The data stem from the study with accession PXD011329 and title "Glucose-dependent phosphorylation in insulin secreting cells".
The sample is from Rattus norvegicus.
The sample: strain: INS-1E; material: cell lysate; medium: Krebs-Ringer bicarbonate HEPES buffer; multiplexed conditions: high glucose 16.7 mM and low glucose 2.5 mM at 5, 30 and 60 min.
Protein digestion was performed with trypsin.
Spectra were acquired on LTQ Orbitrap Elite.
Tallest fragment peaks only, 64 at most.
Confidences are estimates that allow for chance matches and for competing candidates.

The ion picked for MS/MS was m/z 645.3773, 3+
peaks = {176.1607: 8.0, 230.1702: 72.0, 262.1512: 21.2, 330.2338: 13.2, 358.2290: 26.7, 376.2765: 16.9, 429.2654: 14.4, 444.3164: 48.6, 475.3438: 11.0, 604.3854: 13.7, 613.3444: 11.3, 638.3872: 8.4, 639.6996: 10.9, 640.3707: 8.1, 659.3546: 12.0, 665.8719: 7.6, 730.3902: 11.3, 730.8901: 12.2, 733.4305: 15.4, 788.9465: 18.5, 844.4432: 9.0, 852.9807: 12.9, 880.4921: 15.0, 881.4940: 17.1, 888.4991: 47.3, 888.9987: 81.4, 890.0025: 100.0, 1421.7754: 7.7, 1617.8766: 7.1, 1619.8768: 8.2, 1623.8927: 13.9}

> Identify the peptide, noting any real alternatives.
(tmt)-QATENAK(tmt)EEVK(tmt)
P(correct): 0.99

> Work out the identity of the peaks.
230.1702 → tag ion
330.2338 → a1
358.2290 → b1
376.2765 → y1
429.2654 → b2
475.3438 → y2
604.3854 → y3
638.3872 → y7 2+
639.6996 → prec-NH3 3+
659.3546 → b4
665.8719 → b8 2+
730.3902 → b9 2+
730.8901 → b9 2+ iso1
733.4305 → y4
788.9465 → y10 2+
844.4432 → b6

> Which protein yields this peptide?
Elongation factor 1-gamma (Eef1g, Q68FR6), residues 126 to 136; number of other genes with the same peptide: 1.

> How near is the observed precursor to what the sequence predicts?
The m/z should be 645.3769 in theory, so the error is +0.6 ppm.

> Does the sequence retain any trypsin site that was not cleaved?
Yes, 1: after K7.